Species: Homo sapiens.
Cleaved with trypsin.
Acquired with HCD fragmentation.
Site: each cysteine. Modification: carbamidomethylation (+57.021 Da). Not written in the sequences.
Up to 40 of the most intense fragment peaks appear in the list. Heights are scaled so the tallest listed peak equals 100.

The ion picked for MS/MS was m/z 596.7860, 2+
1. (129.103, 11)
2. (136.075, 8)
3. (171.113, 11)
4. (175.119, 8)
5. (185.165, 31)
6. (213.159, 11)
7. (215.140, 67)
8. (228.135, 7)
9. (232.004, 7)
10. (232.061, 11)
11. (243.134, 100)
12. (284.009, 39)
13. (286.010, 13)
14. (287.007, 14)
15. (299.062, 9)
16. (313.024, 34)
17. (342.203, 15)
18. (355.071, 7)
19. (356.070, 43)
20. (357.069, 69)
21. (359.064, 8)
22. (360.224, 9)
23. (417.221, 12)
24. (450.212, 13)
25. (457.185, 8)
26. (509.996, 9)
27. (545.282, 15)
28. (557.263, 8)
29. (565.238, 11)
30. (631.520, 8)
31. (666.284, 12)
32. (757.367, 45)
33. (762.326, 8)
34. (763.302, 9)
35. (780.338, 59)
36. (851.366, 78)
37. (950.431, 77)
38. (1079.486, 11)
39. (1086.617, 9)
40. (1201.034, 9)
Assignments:
y1 175.119
y4 450.212
y5 565.238
y6 666.284
y7 780.338
y8 851.366
y9 950.431
y10 1079.486
b2 243.134
b3 342.203
y7-H2O 762.326
y7-NH3 763.302
a2 215.140
int(VA) 171.113
Proposed peptide: IEVANTDGSMR
Estimated confidence: 0.99
Modified residues: none
Molecular formula: C47H81N15O19S
Monoisotopic mass: 1191.5554 Da
Precursor error: +1.7 ppm
Intensity explained: 51%
Bonds covered: 8 of 10
Protein: Low-density lipoprotein receptor-related protein 4 (LRP4, O75096)
Protein's organism: Homo sapiens
Residues whose order the peaks leave open: G8-M10